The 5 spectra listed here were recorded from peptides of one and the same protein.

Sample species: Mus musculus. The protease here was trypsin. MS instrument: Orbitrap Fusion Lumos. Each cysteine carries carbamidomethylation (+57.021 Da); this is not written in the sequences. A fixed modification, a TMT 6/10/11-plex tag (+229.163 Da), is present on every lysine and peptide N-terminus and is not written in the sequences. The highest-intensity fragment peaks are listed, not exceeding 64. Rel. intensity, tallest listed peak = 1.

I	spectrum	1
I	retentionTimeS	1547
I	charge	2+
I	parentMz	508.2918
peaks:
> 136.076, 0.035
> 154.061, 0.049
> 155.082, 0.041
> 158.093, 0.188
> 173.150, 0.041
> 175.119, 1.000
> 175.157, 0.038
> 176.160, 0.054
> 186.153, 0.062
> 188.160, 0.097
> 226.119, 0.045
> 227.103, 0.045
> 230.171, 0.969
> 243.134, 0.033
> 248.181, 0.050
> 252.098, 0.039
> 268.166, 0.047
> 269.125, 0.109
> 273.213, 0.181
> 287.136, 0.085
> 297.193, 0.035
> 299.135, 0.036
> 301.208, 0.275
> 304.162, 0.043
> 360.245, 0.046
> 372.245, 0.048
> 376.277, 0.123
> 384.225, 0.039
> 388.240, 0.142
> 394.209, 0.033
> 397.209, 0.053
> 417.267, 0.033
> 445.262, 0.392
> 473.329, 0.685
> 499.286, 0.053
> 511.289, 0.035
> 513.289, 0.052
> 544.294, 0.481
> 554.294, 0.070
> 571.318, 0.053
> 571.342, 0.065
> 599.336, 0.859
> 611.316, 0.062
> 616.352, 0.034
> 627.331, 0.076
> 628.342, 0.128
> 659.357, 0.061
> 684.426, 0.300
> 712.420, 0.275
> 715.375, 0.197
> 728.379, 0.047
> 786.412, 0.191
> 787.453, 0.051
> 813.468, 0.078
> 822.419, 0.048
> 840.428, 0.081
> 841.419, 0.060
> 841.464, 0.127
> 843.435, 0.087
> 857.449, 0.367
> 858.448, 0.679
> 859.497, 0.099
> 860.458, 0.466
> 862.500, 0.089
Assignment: ASGPGLER (0.99)
Fragment assignments:
155.082: int. GP
158.093: y1-NH3
175.119: y1
230.171: whole tag
243.134: int. LE
268.166: int. PGL
273.213: a1
287.136: y2-NH3
299.135: int. SGPG
301.208: b1
304.162: y2
360.245: a2
388.240: b2
397.209: int. PGLE
417.267: a3
445.262: b3
499.286: precursor-H2O++
554.294: y5-NH3
571.318: y5
571.342: a5
599.336: b5
611.316: y6-NH3
628.342: y6
684.426: a6
712.420: b6
715.375: y7
813.468: a7
841.464: b7

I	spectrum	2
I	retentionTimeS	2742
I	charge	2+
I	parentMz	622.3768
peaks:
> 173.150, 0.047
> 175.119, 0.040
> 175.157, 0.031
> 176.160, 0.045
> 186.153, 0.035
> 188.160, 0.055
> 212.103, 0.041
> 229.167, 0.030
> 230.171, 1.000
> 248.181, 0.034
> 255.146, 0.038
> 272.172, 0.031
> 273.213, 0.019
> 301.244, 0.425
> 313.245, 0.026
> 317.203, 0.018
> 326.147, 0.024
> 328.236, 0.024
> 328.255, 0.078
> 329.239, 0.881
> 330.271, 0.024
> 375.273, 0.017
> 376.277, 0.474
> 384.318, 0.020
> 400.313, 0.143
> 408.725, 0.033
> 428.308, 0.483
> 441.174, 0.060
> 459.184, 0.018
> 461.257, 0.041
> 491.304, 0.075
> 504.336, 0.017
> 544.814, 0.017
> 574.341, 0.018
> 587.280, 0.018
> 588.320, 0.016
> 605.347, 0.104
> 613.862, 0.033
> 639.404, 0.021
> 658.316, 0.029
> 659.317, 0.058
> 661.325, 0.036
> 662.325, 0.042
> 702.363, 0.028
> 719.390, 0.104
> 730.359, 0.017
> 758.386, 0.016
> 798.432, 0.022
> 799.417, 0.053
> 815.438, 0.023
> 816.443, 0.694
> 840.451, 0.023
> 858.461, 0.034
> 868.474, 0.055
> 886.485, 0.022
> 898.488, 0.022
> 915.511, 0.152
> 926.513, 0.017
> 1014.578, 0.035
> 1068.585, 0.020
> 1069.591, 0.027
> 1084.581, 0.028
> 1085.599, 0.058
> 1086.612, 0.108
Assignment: VVPNNDK (0.99)
Fragment assignments:
212.103: int. PN
230.171: whole tag
301.244: a1
326.147: int. PNN
329.239: b1
376.277: y1
400.313: a2
408.725: y5++
428.308: b2
441.174: int. PNND
491.304: y2
588.320: y3-NH3
605.347: y3
613.862: precursor-NH3++
639.404: b4
702.363: y4-NH3
719.390: y4
798.432: y5-H2O
799.417: y5-NH3
816.443: y5
868.474: b6
898.488: y6-NH3
915.511: y6

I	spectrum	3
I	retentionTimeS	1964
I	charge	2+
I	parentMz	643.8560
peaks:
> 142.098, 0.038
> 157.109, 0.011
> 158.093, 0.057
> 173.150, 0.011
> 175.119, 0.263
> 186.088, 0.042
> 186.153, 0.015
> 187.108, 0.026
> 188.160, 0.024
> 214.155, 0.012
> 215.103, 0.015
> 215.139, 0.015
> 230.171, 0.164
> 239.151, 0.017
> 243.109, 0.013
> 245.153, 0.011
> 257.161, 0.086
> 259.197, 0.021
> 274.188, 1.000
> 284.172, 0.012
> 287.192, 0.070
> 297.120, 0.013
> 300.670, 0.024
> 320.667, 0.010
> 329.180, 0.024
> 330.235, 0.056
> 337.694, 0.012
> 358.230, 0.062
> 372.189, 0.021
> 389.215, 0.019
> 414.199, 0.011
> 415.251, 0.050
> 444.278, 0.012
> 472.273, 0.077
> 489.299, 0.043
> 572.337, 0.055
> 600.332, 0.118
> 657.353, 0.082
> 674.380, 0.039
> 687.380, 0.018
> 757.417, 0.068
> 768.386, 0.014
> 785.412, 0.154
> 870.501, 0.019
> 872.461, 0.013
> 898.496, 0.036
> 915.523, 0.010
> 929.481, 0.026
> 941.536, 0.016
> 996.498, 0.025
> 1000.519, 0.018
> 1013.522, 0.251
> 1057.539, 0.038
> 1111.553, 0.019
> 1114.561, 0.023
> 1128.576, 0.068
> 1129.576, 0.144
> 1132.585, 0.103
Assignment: GAGGQGQLDVR (0.99)
Fragment assignments:
157.109: y1-H2O
158.093: y1-NH3
175.119: y1
186.088: int. GQ
187.108: int. DV-CO
215.103: int. DV
230.171: whole tag
243.109: int. GGQ
257.161: y2-NH3
259.197: a1
274.188: y2
287.192: b1
330.235: a2
358.230: b2
372.189: y3-NH3
389.215: y3
414.199: int. GQLD
415.251: b3
444.278: a4
472.273: b4
572.337: a5
600.332: b5
657.353: b6
687.380: y6
757.417: a7
768.386: b7-NH3
785.412: b7
870.501: a8
872.461: y8
898.496: b8
929.481: y9
996.498: b9-NH3
1000.519: y10
1013.522: b9

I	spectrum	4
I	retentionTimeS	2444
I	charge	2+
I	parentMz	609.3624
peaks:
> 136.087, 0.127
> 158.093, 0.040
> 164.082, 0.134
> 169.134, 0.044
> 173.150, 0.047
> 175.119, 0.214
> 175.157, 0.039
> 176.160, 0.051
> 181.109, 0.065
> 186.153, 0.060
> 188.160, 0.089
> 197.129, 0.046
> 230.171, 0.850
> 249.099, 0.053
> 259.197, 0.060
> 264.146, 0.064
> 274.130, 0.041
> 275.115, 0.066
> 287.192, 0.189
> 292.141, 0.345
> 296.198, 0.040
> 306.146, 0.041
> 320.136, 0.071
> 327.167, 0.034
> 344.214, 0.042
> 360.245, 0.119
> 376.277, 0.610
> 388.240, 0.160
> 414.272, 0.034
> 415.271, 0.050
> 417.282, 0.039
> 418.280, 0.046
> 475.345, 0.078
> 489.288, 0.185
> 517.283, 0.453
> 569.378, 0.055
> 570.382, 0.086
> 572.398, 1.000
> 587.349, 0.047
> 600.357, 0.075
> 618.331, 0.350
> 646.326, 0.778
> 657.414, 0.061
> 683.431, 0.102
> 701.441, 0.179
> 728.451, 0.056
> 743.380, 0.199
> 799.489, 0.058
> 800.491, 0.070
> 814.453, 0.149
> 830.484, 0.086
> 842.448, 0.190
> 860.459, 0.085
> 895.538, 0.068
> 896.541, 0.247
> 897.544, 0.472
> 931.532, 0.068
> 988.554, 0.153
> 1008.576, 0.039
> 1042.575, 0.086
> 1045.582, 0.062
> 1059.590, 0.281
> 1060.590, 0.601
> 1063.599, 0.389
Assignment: GTEEPVK (0.99)
Fragment assignments:
169.134: int. PV-CO
197.129: int. PV
230.171: whole tag
259.197: a1
287.192: b1
360.245: a2
376.277: y1
388.240: b2
475.345: y2
489.288: a3
517.283: b3
572.398: y3
600.357: precursor-H2O++
618.331: a4
646.326: b4
683.431: y4-H2O
701.441: y4
743.380: b5
814.453: a6
830.484: y5
842.448: b6
931.532: y6

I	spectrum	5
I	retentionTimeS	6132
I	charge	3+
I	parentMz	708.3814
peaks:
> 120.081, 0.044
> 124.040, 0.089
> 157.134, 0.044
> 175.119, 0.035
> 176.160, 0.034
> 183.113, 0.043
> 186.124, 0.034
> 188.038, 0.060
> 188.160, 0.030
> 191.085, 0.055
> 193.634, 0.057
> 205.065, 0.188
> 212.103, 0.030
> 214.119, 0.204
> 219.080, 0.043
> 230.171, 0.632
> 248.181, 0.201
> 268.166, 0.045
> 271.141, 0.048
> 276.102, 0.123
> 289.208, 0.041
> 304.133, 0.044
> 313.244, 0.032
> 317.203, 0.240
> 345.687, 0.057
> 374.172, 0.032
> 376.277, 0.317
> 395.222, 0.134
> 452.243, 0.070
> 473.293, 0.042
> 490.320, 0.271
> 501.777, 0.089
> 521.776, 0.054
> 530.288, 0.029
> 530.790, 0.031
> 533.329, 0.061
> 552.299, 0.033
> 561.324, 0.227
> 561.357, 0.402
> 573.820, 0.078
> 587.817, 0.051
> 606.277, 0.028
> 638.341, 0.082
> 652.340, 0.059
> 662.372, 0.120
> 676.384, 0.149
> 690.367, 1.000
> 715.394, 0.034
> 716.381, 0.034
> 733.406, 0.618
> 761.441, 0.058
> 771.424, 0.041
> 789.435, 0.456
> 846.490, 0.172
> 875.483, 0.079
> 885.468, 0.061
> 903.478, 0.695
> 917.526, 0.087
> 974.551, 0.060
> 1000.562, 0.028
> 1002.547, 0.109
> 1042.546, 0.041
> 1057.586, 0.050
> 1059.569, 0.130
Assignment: SPFEVNVGM[+15.9949]ALGDANK (0.99)
Fragment assignments:
120.081: Imm-F
186.124: int. VN-CO
191.085: int. M[+15.9949]A-CO
205.065: int. GM[+15.9949]
214.119: int. VN
219.080: int. M[+15.9949]A
230.171: whole tag
271.141: int. NVG
276.102: int. GM[+15.9949]A
289.208: a1
304.133: int. VGM[+15.9949]
317.203: b1
374.172: int. PFE
376.277: y1
473.293: y2-NH3
490.320: y2
533.329: a3
561.324: b3
561.357: y3
662.372: a4
676.384: y4
690.367: b4
715.394: y5-H2O
716.381: y5-NH3
733.406: y5
761.441: a5
771.424: b5-H2O
789.435: b5
846.490: y6
875.483: a6
885.468: b6-H2O
903.478: b6
917.526: y7
974.551: a7
1000.562: y8-CH4SO
1002.547: b7
1042.546: b8-NH3
1057.586: y9-CH4SO
1059.569: b8

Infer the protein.
Filamin-C (Flnc, Q8VHX6).